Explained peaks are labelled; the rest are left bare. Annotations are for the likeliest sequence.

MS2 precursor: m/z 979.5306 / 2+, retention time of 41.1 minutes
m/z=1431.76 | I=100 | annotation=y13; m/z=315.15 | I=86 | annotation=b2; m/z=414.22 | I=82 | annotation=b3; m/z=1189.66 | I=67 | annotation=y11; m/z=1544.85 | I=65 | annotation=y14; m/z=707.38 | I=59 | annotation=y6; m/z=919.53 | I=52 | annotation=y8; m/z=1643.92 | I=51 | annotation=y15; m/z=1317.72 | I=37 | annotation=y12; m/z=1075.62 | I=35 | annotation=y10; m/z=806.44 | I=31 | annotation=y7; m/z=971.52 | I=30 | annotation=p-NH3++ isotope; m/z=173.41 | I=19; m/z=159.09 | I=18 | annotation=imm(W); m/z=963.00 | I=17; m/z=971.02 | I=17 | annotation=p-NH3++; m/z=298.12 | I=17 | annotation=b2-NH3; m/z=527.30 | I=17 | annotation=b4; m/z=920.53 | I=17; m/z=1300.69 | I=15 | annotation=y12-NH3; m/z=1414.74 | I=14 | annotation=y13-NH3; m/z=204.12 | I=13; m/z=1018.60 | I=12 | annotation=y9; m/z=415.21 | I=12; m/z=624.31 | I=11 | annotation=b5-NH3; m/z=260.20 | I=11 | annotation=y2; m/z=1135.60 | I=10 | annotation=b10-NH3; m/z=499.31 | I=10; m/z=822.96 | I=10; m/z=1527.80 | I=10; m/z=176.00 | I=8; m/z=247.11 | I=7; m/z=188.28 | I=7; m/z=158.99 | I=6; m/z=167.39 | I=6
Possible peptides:
1. WQVINQNGVLVC[+57.0215]TSVLK (99%)
Elemental formula: C87H144N24O25S
Theoretical neutral mass: 1957.0455 Da
Mass error: +0.6 ppm
Share of listed intensity explained: 85%
Species: Ferrimicrobium acidiphilum
Neutral mass: 1957.047 Da
Residues the ladder does not order: W1-Q2, C12-V15, L16-K17

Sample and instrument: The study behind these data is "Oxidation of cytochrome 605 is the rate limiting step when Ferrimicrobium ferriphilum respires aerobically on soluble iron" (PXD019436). This one is from Ferrimicrobium acidiphilum DSM 19497. Digestion was done with trypsin. Spectra were recorded on Orbitrap Fusion using HCD fragmentation.